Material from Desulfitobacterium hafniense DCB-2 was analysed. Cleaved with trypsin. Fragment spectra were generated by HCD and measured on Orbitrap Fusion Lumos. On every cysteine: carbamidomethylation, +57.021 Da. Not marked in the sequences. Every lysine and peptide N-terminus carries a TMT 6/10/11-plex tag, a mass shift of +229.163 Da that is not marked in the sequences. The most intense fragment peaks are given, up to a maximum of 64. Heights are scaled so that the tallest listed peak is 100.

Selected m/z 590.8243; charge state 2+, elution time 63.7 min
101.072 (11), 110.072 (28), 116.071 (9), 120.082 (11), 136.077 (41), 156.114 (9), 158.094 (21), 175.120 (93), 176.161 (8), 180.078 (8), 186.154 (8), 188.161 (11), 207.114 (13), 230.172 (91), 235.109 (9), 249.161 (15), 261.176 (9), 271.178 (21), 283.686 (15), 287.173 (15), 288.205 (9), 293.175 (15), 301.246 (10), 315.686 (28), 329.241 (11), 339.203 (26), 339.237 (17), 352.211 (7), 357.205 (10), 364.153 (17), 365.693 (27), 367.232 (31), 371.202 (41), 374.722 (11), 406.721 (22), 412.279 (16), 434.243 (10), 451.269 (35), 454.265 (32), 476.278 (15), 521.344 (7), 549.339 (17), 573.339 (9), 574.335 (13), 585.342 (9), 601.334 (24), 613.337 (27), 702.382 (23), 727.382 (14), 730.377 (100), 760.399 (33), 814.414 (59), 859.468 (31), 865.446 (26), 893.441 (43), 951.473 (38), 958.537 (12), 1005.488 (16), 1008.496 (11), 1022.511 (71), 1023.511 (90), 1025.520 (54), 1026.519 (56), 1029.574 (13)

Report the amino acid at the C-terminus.
Arginine (R).

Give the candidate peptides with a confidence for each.
HSFEYLR
Certainty: high
Also possible: -

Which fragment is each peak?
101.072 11 ?
110.072 28 immonium H
116.071 9 ?
120.082 11 immonium F
136.077 41 immonium Y
156.114 9 ?
158.094 21 y1-NH3+
175.120 93 y1+
176.161 8 ?
180.078 8 ?
186.154 8 ?
188.161 11 ?
207.114 13 ?
230.172 91 tag ion
235.109 9 ?
249.161 15 ?
261.176 9 ?
271.178 21 y2-NH3+
283.686 15 ?
287.173 15 ?
288.205 9 y2+
293.175 15 ?
301.246 10 ?
315.686 28 ?
329.241 11 ?
339.203 26 ?
339.237 17 a1+
352.211 7 ?
357.205 10 ?
364.153 17 int SFE
365.693 27 b4++
367.232 31 b1+
371.202 41 ?
374.722 11 ?
406.721 22 ?
412.279 16 ?
434.243 10 y3-NH3+
451.269 35 y3+
454.265 32 b2+
476.278 15 ?
521.344 7 ?
549.339 17 ?
573.339 9 a3+
574.335 13 ?
585.342 9 ?
601.334 24 b3+
613.337 27 ?
702.382 23 a4+
727.382 14 y5+
730.377 100 b4+
760.399 33 ?
814.414 59 y6+
859.468 31 ?
865.446 26 a5+
893.441 43 b5+
951.473 38 ?
958.537 12 ?
1005.488 16 ?
1008.496 11 ?
1022.511 71 ?
1023.511 90 ?
1025.520 54 ?
1026.519 56 ?
1029.574 13 ?

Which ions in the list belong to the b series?
b1, b2, b3, b4 and b5.

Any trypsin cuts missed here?
None present.

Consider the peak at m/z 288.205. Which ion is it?
m/z 288.205: y2+, the last 2 residues (LR), charge 1+.